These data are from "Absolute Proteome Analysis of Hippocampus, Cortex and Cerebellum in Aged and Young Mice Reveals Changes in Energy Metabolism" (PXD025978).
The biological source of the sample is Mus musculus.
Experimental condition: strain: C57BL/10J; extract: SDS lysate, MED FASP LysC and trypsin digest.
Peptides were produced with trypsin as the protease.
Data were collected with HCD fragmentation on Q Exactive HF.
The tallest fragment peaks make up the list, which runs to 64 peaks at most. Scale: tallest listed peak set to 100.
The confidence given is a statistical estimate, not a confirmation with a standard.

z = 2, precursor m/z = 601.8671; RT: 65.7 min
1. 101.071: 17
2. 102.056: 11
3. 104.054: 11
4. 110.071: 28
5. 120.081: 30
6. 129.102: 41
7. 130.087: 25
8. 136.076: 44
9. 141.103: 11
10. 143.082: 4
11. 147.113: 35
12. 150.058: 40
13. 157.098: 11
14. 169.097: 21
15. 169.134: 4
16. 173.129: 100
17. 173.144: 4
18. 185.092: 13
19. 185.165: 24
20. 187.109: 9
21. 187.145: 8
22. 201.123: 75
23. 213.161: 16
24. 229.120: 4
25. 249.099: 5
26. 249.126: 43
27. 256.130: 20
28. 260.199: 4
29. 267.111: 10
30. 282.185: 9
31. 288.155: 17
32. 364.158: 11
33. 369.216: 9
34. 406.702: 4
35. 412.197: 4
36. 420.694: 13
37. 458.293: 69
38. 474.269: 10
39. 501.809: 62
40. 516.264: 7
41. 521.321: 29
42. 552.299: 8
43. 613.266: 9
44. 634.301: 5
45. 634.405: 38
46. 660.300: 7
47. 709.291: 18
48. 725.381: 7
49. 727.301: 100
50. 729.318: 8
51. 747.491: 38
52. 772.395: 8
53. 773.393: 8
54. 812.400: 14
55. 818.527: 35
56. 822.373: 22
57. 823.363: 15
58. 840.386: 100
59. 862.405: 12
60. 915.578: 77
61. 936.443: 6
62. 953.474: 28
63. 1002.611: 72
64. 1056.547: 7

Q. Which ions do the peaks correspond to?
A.
147.113: y1 +K
521.321: y4 +ARF
634.405: y5 +I
747.491: y6 +L
818.527: y7 +A
915.578: y8 +P
458.293: y8^2
1002.611: y9 +S
501.809: y9^2
201.123: b2 +TV
288.155: b3 +S
129.102: y1-18
130.087: y1-17
173.129: a2
141.103: internal PA-28
157.098: internal SP-28
169.097: internal PA
185.092: internal SP
187.109: internal VS
256.130: internal SPA
369.216: internal SPAL
120.081: imm F

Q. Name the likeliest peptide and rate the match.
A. TVSPALIARFK (99%)

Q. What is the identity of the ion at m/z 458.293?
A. The signal at m/z 458.293 corresponds to y8^2, namely the last 8 residues (PALIARFK), charge 2+.

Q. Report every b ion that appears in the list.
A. b2 and b3.

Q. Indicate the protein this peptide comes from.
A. Cullin-associated NEDD8-dissociated protein 1 (Cand1, Q6ZQ38), residues 374 to 384.

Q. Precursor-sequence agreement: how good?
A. The m/z should be 601.8664 in theory, so the error is +1.1 ppm.